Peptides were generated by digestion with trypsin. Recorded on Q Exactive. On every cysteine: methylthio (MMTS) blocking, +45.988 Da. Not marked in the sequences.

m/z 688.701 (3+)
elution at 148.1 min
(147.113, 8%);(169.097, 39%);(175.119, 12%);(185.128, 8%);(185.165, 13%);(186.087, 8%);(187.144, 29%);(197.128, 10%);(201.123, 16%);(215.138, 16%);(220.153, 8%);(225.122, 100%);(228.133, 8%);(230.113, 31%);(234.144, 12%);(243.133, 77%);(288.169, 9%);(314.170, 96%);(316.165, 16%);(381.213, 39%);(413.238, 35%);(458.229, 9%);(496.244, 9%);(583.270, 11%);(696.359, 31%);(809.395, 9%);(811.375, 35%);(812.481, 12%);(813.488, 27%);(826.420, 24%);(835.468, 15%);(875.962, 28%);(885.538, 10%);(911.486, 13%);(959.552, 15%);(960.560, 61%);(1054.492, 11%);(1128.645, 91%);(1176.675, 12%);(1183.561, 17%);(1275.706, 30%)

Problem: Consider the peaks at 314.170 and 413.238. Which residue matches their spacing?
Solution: The gap amounts to 99.068; the matching residue is valine (V) at residue mass 99.068.

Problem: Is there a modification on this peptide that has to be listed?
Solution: Yes, specifically acetylation on the N-terminus.

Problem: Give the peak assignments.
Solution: 147.11 [y1], 185.13 [int LA], 201.12 [int IS], 215.14 [a2], 225.12 [b2-H2O], 228.13 [int LN], 234.14 [y2], 243.13 [b2], 314.17 [b3], 381.21 [y3], 413.24 [b4], 496.24 [y4], 583.27 [y5], 696.36 [y6], 811.38 [y7], 826.42 [y14^2], 875.96 [y15^2], 911.49 [y16^2], 1054.49 [y9], 1183.56 [y10]

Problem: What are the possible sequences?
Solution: [+42.0106]-SLAVLLNKEDKDISDFSK (near certain)

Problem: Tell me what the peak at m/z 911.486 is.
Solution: mz=911.486; ion=y16^2; description=the last 16 residues (AVLLNKEDKDISDFSK), charge 2+